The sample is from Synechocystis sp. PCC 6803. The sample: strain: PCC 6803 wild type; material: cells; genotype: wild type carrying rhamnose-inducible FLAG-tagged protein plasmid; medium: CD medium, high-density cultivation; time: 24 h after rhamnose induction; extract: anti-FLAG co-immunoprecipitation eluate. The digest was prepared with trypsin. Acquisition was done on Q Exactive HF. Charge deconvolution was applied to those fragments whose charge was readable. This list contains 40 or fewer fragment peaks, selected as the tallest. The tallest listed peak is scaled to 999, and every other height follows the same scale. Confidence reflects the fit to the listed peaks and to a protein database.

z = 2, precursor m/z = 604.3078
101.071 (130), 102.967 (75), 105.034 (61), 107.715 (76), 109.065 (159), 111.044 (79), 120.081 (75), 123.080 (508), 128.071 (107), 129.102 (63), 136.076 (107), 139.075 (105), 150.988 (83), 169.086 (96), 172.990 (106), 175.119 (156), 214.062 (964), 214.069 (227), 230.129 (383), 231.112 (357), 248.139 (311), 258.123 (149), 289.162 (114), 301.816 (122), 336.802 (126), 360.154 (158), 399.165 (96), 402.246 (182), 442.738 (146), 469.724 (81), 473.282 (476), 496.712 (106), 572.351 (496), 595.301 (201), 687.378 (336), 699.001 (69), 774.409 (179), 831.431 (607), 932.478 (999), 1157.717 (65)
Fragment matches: y9 at 932.478 | y8 at 831.431 | y5 at 572.351 | y4 at 473.282 | y6 at 687.378 | a2 at 248.139 | p-H2O 2+ at 595.301 | y3 at 402.246 | y7 at 774.409 | b3-NH3 at 360.154 | y1 at 175.119 | b2-H2O at 258.123 | a1 at 101.071 | y2 at 289.162 | immonium F at 120.081
Best match: QFTGSDVAINR
Probability: 99%
Mods: none | Theoretical neutral mass: 1206.5993 Da | Precursor mass error: +1.4 ppm | Matched intensity: 51% | Backbone bonds with an ion: 9 of 10 | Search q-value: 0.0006 | Protein: WD repeat-containing protein slr1409 (slr1409, P73594) | Protein positions: 44-54 | Precursor neutral mass: 1206.601 Da | Residues whose order the peaks leave open: Q1-F2